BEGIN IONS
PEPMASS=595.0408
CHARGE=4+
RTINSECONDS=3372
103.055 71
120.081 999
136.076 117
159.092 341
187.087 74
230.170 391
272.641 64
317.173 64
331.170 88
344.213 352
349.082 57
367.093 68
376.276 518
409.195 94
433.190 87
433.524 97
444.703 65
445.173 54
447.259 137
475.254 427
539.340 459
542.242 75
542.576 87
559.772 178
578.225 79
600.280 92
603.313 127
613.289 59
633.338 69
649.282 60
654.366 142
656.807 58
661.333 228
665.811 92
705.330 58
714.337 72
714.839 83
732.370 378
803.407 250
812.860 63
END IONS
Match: [+229.1629]-NMWAAFPPDVGGNVDYK[+229.1629] and a calcium ion in place of two protons (+37.947 Da), position not fixed by the fragments
Match confidence: 0.90
Neutral mass: 2376.134 Da
Peaks accounted for:
120.081 imm F
136.076 imm Y
159.092 imm W
230.170 tag ion
344.213 b1+
367.093 int(D[+37.9469]VGG)
376.276 y1+
447.259 a2+
475.254 b2+
539.340 y2+
633.338 a3+
654.366 y3+
656.807 y10-H2O++
661.333 b3+
665.811 y10++
705.330 y11-H2O++
714.337 y11++
714.839 y11++ M+1
732.370 b4+
803.407 b5+

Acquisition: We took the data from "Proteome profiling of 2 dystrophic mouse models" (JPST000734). The sample material stems from Mus musculus. Sample conditions: strain: C57BL/6 background; material: tibialis anterior muscle; health: mixed: healthy and Duchenne muscular dystrophy models; time: 16 weeks of age; multiplexed genotypes: wild type, mdx, mdx52 (3 mice each); fraction: IEF fraction 29. Proteins were digested with trypsin. MS/MS on Q Exactive, fragmentation by HCD.